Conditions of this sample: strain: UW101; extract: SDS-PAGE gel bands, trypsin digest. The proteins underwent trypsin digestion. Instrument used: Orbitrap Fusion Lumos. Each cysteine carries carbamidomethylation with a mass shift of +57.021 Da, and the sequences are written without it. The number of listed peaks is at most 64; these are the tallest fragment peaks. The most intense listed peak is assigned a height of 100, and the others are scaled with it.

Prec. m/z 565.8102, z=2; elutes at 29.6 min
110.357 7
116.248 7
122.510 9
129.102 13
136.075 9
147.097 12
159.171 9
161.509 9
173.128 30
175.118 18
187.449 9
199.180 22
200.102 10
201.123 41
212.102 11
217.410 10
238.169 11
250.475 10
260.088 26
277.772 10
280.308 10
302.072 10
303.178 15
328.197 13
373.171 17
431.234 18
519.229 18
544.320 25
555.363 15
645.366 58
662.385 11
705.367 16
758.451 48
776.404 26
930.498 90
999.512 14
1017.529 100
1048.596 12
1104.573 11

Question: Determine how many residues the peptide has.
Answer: 10 residues.

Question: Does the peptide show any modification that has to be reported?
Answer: No modification to report.

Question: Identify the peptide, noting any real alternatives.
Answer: ISGDLTLQQR, 0.99

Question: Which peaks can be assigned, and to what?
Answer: y1 = 175.118; y2 = 303.178; y3 = 431.234; y4 = 544.320; y5 = 645.366; y6 = 758.451; y8 = 930.498; y9 = 1017.529; b2 = 201.123; b4 = 373.171; y9-18 = 999.512; a2 = 173.128; SGD internal = 260.088